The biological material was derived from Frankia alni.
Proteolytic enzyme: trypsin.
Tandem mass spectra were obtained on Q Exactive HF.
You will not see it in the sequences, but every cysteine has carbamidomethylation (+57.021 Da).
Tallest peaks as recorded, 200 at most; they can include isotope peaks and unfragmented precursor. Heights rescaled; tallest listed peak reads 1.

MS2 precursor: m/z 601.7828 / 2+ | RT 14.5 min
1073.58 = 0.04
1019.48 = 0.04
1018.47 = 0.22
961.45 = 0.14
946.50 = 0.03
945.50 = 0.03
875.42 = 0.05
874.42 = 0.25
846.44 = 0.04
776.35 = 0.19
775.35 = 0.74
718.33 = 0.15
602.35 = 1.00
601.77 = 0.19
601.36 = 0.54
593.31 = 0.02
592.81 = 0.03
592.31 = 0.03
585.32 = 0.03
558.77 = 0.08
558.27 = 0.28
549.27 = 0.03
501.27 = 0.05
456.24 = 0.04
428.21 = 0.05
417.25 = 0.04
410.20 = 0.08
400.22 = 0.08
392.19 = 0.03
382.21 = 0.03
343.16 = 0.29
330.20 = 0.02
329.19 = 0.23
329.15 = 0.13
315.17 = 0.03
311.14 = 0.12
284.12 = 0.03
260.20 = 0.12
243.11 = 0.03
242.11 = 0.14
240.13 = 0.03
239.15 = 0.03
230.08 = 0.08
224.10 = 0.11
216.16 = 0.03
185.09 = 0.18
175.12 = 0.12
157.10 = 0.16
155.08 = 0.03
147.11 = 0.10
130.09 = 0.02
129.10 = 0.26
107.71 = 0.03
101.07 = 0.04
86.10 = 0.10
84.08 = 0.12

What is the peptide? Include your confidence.
#1 SPGSVGGCATPGR | secure

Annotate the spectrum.
m/z 155.08: internal PG
m/z 157.10: a2
m/z 175.12: y1
m/z 185.09: b2
m/z 224.10: b3-H2O
m/z 242.11: b3
m/z 311.14: b4-H2O
m/z 329.15: b4
m/z 329.19: y3
m/z 330.20: y3 iso1
m/z 400.22: a5
m/z 410.20: b5-H2O
m/z 428.21: b5
m/z 501.27: y5
m/z 549.27: y12-H2O 2+
m/z 558.27: y12 2+
m/z 558.77: y12 2+ iso1
m/z 718.33: y7
m/z 775.35: y8
m/z 776.35: y8 iso1
m/z 874.42: y9
m/z 875.42: y9 iso1
m/z 961.45: y10
m/z 1018.47: y11
m/z 1019.48: y11 iso1

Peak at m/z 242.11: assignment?
The peak at m/z 242.11 belongs to b3, i.e. the first 3 residues (SPG), charge 1+.